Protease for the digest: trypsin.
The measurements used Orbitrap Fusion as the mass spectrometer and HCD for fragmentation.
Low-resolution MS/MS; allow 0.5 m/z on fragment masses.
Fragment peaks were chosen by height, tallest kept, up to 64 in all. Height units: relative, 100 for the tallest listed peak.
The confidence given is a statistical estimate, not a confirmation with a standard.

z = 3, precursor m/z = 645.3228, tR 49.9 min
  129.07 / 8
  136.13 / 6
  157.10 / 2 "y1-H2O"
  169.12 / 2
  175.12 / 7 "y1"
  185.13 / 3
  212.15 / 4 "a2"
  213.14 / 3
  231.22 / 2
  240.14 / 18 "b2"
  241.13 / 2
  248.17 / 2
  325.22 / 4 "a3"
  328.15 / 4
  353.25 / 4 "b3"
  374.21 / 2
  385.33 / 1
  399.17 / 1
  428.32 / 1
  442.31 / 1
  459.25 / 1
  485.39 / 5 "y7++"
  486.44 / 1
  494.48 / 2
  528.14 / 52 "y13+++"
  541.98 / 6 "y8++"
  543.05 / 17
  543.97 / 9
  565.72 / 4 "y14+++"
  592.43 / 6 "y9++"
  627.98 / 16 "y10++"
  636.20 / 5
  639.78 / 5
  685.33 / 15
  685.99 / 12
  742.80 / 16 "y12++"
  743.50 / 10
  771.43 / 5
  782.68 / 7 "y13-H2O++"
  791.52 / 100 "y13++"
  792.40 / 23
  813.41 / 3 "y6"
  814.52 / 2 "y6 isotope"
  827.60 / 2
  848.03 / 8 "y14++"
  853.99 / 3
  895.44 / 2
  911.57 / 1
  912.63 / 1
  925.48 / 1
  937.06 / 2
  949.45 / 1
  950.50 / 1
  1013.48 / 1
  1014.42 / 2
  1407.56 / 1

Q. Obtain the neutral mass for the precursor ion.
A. M = (m/z − 1.00728) × 3 = 1932.947 Da.

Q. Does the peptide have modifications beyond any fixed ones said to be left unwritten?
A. Affirmative: cyclisation to pyroglutamate on the N-terminus.

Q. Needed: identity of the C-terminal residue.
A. Arginine, i.e. R.

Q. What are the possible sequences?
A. [-17.0265]-QQLPDDATLRHQIMER (prob. 99%)

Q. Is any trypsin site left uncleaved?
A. 1 missed: after R10.

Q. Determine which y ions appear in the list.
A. y1, y6, y7, y8, y9, y10, y12, y13 and y14.

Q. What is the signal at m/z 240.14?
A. What appears at m/z 240.14 is b2, namely the first 2 residues (QQ), charge 1+.